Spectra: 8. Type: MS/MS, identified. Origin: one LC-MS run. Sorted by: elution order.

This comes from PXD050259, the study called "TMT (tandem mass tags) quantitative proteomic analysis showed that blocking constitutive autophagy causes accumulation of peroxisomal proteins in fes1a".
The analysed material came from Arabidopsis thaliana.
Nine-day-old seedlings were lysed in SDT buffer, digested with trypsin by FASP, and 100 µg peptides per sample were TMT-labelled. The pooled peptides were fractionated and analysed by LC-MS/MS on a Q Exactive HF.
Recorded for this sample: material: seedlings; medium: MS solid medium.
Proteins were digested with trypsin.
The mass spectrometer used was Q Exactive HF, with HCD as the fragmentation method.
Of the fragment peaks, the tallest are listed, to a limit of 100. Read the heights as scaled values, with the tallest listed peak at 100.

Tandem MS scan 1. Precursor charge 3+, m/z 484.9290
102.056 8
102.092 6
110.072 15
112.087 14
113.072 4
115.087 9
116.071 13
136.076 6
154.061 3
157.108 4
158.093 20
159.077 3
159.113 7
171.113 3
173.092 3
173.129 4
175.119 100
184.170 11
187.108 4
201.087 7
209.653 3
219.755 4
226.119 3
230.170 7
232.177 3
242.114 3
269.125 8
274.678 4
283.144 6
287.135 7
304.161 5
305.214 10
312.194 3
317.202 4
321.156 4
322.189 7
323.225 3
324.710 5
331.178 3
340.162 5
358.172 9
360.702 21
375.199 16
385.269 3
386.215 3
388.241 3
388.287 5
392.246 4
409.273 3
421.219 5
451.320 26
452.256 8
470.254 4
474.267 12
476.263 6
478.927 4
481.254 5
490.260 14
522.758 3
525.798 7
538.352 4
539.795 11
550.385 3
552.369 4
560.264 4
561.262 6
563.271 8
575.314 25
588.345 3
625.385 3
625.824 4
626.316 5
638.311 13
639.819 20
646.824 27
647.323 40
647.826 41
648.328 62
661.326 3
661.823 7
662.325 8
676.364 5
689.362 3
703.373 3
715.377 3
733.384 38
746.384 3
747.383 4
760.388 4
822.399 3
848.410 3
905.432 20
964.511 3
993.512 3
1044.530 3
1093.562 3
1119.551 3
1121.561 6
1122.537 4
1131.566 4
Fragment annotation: y1 = 175.12; y2 = 304.16; y3 = 375.20; y4 = 474.27; y5 = 575.31; y6 = 676.36; y7 = 733.38; y8 = 848.41; y9 = 905.43; b1 = 392.25; b2++ = 274.68; b4++ = 360.70; b7++ = 490.26; b8++ = 539.80; y1-H2O = 157.11; y1-NH3 = 158.09; y2-NH3 = 287.14; y3-NH3 = 358.17; y7-H2O = 715.38; y10-NH3++ = 522.76; b3-NH3 = 588.35; b4-NH3 = 703.37; b5-NH3 = 760.39; b7-H2O++ = 481.25; prec-H2O+++ = 478.93; imm E = 102.06; imm R-NH3 = 112.09; cleaved tag = 305.21
Ranking:
1. [TMTpro]-SRGDGTTVAER (confident)

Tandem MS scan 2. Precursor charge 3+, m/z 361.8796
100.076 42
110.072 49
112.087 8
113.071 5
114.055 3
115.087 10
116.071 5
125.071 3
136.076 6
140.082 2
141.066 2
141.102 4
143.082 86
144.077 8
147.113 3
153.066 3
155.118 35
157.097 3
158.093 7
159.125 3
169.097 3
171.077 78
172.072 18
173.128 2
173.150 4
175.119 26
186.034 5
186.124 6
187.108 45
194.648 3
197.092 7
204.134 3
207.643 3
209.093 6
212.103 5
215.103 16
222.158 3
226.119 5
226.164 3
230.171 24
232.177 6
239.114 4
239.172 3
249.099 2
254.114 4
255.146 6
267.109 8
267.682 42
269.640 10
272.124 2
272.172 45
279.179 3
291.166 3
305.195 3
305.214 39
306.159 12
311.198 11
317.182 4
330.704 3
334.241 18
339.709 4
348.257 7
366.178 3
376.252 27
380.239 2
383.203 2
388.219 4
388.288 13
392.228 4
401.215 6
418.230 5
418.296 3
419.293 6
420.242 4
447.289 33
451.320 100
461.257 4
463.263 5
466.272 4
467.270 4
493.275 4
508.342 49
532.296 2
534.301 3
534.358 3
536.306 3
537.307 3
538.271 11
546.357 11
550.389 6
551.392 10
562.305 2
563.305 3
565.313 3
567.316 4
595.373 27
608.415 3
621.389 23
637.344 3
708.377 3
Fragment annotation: y1 = 175.12; y2 = 272.17; y3 = 401.22; y4 = 538.27; y4++ = 269.64; y5 = 637.34; y6 = 708.38; b1 = 376.25; b2 = 447.29; b3 = 546.36; y1-NH3 = 158.09; y2-NH3 = 255.15; y3-H2O = 383.20; a1 = 348.26; a2 = 419.29; internal-VHE = 366.18; imm H = 110.07; imm R-NH3 = 112.09; cleaved tag = 305.21
Ranking:
1. [TMTpro]-AAVHEPR (confident)

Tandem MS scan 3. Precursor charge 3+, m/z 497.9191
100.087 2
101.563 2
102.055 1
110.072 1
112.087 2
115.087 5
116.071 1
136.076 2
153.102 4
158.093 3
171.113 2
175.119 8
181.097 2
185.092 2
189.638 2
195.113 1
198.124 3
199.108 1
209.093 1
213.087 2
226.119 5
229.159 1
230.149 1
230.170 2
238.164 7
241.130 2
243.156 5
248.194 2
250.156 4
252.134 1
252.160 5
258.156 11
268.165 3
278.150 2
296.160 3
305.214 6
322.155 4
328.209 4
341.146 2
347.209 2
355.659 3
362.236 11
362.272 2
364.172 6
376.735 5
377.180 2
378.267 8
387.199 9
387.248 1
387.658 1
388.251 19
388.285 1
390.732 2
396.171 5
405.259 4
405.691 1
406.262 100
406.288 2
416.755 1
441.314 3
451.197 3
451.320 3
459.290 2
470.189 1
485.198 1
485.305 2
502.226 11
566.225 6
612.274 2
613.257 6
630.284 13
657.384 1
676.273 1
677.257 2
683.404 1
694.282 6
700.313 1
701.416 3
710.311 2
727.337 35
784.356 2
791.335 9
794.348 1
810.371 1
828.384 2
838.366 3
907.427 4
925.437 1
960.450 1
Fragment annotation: y1 = 175.12; y2 = 322.16; y3 = 451.20; y4 = 566.23; y5 = 694.28; y6 = 791.34; y6++ = 396.17; b1 = 406.26; b4 = 701.42; y1-NH3 = 158.09; y2-CH4SO = 258.16; y3-CH4SO = 387.20; y4-CH4SO = 502.23; y5-CH4SO = 630.28; y5-H2O = 676.27; y5-NH3 = 677.26; y6-CH4SO = 727.34; y6-CH4SO++ = 364.17; y6-NH3++ = 387.66; y7-CH4SO = 828.38; y8-CH4SO = 925.44; b2-H2O = 485.31; b4-H2O = 683.40; a1 = 378.27; internal-PPT-H2O = 278.15; internal-PPT = 296.16; internal-PQD = 341.15; internal-PQDE = 470.19; imm E = 102.06; imm R-NH3 = 112.09; cleaved tag = 305.21
Ranking:
1. [TMTpro]-TPPTPQDEM[Oxidation]R (confident)

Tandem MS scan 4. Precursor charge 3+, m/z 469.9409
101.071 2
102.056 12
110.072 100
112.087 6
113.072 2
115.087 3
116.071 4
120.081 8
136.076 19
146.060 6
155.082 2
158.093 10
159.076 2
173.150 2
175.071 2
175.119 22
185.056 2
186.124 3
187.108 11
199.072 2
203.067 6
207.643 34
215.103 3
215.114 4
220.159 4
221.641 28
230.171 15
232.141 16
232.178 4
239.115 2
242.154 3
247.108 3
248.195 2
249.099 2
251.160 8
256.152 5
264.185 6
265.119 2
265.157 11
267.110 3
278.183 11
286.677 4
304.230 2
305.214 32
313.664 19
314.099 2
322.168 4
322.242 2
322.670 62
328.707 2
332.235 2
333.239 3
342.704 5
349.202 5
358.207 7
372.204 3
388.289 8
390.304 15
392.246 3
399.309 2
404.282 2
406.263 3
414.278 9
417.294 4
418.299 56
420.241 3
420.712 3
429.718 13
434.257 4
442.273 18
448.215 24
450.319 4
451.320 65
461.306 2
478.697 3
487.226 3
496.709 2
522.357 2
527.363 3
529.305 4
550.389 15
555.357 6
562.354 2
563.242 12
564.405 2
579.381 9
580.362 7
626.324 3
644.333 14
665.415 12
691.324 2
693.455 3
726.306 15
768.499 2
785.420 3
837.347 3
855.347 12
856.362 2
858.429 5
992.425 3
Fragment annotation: y1 = 451.32; y2 = 550.39; y3 = 665.42; b1 = 442.27; b1++ = 221.64; b2 = 529.31; b2++ = 265.16; b3 = 644.33; b3++ = 322.67; b4++ = 372.20; b5 = 858.43; b5++ = 429.72; b2-H2O++ = 256.15; b3-H2O = 626.32; b3-H2O++ = 313.66; b5-H2O++ = 420.71; a1 = 414.28; internal-SD-CO = 175.07; internal-SD-H2O = 185.06; internal-DV-CO = 187.11; internal-SD = 203.07; internal-DV = 215.10; imm H = 110.07; cleaved tag = 305.21
Ranking:
1. [TMTpro]-HSDVDVK[TMTpro] (confident)

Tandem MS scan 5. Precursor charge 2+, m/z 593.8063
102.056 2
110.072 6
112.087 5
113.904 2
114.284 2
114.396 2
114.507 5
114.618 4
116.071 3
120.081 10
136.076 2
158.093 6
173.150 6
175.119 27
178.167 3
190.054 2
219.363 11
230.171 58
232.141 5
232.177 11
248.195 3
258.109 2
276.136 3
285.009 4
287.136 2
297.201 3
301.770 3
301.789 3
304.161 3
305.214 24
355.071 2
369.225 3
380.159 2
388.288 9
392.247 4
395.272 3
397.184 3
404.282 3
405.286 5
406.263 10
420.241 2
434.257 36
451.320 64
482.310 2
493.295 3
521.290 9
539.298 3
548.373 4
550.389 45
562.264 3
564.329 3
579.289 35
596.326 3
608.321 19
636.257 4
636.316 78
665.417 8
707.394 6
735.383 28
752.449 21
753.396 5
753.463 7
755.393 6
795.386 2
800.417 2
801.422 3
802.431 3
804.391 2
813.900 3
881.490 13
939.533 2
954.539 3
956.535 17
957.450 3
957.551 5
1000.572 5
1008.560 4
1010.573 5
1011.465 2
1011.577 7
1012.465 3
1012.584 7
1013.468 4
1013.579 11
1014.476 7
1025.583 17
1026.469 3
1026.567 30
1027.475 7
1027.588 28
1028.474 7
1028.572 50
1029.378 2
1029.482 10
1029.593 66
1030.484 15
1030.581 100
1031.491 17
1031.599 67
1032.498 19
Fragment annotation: y1 = 175.12; y2 = 304.16; y4 = 579.29; b1 = 392.25; b2 = 493.30; b3 = 608.32; b4 = 755.39; y1-NH3 = 158.09; y2-NH3 = 287.14; y4-NH3 = 562.26; imm E = 102.06; imm R-NH3 = 112.09; imm F = 120.08; cleaved tag = 305.21
Ranking:
1. [TMTpro]-STDFQER (probable)

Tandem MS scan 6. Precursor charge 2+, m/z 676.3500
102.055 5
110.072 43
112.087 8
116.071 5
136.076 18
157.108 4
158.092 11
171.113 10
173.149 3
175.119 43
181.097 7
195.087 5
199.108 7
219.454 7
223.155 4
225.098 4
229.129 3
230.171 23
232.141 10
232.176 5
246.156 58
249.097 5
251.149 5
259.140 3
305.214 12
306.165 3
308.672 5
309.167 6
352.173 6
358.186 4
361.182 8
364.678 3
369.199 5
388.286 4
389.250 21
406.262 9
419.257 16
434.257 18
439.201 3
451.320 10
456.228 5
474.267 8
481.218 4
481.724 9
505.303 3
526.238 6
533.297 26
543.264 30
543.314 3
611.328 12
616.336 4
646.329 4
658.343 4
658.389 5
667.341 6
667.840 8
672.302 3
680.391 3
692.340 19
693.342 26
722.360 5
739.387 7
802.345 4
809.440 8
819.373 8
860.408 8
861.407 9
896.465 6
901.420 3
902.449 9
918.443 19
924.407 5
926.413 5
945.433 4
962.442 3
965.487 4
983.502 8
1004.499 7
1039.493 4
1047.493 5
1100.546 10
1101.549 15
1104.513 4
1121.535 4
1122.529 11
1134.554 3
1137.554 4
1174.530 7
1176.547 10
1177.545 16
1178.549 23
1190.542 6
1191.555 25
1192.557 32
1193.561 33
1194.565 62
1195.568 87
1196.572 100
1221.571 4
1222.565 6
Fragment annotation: y1 = 175.12; y2 = 232.14; y3 = 369.20; y4 = 456.23; y5 = 543.26; y6 = 672.30; y7 = 819.37; y8 = 918.44; b1 = 434.26; b3 = 680.39; b4 = 809.44; b5 = 896.47; b6 = 983.50; y1-H2O = 157.11; y1-NH3 = 158.09; y3-NH3 = 352.17; y4-NH3 = 439.20; y5-NH3 = 526.24; y7-NH3 = 802.35; y8-NH3 = 901.42; b6-H2O = 965.49; a1 = 406.26; prec-H2O++ = 667.34; prec-NH3++ = 667.84; imm E = 102.06; imm H = 110.07; imm R-NH3 = 112.09; cleaved tag = 305.21
Ranking:
1. [TMTpro]-EVFESSHGR (confident)

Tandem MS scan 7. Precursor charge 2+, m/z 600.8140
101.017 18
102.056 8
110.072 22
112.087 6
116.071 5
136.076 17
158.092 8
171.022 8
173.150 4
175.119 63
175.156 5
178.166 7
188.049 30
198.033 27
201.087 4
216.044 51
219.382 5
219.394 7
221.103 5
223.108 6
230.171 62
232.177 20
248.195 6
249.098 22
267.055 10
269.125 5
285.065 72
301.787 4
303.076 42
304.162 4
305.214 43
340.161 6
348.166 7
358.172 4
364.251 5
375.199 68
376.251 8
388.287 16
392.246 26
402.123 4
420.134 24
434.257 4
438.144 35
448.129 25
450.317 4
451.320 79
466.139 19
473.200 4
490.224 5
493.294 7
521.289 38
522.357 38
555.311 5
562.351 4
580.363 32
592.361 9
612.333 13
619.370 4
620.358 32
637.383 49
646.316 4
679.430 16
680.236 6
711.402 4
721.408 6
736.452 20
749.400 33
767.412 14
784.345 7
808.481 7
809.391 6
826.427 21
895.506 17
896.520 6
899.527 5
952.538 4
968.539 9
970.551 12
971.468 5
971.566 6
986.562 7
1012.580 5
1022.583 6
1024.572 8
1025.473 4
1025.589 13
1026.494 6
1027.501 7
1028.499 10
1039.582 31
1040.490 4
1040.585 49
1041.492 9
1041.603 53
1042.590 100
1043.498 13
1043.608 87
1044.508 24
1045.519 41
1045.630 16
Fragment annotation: y1 = 175.12; y2 = 304.16; y3 = 375.20; y4 = 490.22; y6 = 646.32; b1 = 392.25; b2 = 555.31; b3 = 612.33; b4 = 711.40; b5 = 826.43; y1-NH3 = 158.09; y3-NH3 = 358.17; y4-NH3 = 473.20; a1 = 364.25; imm E = 102.06; imm R-NH3 = 112.09; imm Y = 136.08; cleaved tag = 305.21
Ranking:
1. [TMTpro]-SYGVDAER (probable)

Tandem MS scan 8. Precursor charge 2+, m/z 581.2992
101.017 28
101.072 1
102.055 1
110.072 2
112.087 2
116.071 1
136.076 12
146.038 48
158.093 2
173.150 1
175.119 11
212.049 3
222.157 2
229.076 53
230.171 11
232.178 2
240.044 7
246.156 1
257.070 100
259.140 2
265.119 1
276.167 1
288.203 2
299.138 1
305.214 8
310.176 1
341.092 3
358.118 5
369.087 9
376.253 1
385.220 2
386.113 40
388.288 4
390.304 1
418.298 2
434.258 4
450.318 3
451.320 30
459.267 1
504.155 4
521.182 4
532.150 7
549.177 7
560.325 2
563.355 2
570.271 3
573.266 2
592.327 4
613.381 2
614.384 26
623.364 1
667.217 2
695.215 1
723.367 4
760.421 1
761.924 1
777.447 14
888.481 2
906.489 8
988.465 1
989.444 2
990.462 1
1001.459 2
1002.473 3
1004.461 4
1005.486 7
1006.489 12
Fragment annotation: y1 = 175.12; y2 = 276.17; y4 = 570.27; b1 = 376.25; b3 = 592.33; b4 = 723.37; y1-NH3 = 158.09; y2-NH3 = 259.14; imm E = 102.06; imm R-NH3 = 112.09; imm Y = 136.08; cleaved tag = 305.21
Ranking:
1. [TMTpro]-ASEMYTR (probable)